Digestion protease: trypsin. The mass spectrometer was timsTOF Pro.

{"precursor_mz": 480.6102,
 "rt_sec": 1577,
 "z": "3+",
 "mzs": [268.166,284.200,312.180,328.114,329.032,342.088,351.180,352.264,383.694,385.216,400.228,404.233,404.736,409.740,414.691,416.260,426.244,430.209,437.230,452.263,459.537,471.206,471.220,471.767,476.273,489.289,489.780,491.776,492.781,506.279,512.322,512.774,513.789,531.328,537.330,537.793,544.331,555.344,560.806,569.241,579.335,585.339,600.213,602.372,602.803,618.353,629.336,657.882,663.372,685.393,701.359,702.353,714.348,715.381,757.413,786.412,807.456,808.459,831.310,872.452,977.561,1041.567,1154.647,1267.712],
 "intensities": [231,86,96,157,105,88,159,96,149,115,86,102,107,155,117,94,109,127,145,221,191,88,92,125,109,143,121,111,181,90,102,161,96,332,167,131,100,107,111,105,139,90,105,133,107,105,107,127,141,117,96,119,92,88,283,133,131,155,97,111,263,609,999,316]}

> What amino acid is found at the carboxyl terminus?
Arginine, R.

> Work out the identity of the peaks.
312.18	y2
701.36	y5
351.18	y5++
492.78	y8++
1041.57	y9
1154.65	y10
1267.71	y11
807.46	y7-CH4SO
512.77	y9-NH3++
268.17	b3-H2O
284.20	internal LIG

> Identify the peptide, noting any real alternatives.
ATLIGLGLNKM[Oxidation]HR
Confidence: 99%

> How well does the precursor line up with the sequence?
The calculated m/z comes out at 480.6099, for an error of +0.6 ppm.

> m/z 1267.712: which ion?
Identity of m/z 1267.712: y11 - the last 11 residues (LIGLGLNKMHR), charge 1+.

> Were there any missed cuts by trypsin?
1 left uncut: after K10.

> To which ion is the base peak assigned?
The identity of the m/z 1154.647 peak is y10: the last 10 residues (IGLGLNKMHR), charge 1+.